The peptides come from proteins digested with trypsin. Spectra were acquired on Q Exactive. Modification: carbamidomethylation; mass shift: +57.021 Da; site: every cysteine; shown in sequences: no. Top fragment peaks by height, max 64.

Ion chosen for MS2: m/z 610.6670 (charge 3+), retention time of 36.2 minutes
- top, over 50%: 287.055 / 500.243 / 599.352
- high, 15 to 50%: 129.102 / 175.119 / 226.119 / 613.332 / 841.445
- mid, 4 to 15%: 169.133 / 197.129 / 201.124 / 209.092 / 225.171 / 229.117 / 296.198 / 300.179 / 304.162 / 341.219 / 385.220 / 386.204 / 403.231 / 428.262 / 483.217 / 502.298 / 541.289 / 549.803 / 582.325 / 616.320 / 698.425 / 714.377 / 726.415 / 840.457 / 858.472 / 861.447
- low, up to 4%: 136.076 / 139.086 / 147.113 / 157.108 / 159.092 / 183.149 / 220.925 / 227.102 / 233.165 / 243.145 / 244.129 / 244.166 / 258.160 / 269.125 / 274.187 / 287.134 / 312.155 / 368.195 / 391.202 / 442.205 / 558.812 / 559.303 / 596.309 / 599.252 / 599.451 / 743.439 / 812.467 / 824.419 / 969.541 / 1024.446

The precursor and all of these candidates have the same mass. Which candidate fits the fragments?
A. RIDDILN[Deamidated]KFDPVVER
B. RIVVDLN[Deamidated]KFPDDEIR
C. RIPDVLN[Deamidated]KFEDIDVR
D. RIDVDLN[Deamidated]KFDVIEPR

Chosen: A (RIDDILN[Deamidated]KFDPVVER). Tally of matched b and y ions: 16 for A, 1 for B, 3 for C and 2 for D.

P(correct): 0.99
Fragment assignments: 157.108 -> y1-H2O, 169.133 -> int. PV-CO, 175.119 -> y1, 197.129 -> int. PV, 201.124 -> int. ID-CO, 229.117 -> int. ID, 244.129 -> int. N[Deamidated]K, 287.134 -> y2-NH3, 296.198 -> int. PVV, 300.179 -> y5^2+, 304.162 -> y2, 312.155 -> int. DPV, 368.195 -> b3-NH3, 385.220 -> b3, 386.204 -> y3-NH3, 403.231 -> y3, 483.217 -> b4-NH3, 500.243 -> b4, 502.298 -> y4, 549.803 -> b9-H2O^2+, 558.812 -> b9^2+, 582.325 -> y5-NH3, 596.309 -> b5-NH3, 599.352 -> y5, 613.332 -> b5, 616.320 -> b10^2+, 698.425 -> a6, 714.377 -> y6, 726.415 -> b6, 824.419 -> b7-NH3, 841.445 -> b7, 861.447 -> y7, 969.541 -> b8